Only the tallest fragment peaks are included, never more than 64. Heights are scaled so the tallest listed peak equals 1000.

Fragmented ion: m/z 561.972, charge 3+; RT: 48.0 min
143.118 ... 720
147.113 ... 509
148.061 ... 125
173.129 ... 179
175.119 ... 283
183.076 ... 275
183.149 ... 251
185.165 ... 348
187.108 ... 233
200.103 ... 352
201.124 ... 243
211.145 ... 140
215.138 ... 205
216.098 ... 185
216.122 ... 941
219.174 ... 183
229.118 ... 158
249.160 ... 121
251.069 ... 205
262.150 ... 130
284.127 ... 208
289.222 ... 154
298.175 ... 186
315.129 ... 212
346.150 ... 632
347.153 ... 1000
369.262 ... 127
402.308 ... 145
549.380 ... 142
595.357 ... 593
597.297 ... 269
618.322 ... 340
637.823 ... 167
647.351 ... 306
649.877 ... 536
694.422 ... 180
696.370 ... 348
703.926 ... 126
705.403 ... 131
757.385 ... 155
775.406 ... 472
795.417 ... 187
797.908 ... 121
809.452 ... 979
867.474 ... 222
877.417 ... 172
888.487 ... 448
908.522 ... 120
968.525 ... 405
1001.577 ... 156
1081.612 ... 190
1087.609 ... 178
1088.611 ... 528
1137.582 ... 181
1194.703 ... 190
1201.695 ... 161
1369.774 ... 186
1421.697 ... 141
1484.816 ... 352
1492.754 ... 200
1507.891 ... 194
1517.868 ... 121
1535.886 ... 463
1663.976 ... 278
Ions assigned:
147.113,y_1 +K
647.351,y_6
775.406,y_7 +Q
888.487,y_8 +L
1001.577,y_9 +L
1088.611,y_10 +S
1201.695,y_11 +L
649.877,y_12^2 +P
1369.774,y_13 +A
1484.816,y_14 +D
200.103,b_2 +AQ
315.129,b_3 +D
757.385,y_7-H2O
183.076,b_2-NH3
284.127,internal DAP
298.175,internal PLS
Candidates, best first:
1) AQDAPLSLLQTQ[Deamidated]GGRK: fairly confident
2) AQDAPLSLLQ[Deamidated]TQGGRK: doubtful
The doubt is over which residue is modified.
Modified residues: deamidation on Q12
Backbone bonds with an ion: 10 of 15
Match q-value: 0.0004
Taxon: Homo sapiens
Order not shown by the fragments: A1-Q2, T11-R15

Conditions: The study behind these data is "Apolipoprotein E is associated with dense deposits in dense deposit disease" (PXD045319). The sample derives from Homo sapiens. The sample: material: laser-microdissected glomeruli (FFPE kidney biopsy); clinical group: C3 glomerulonephritis. Cleaved with trypsin.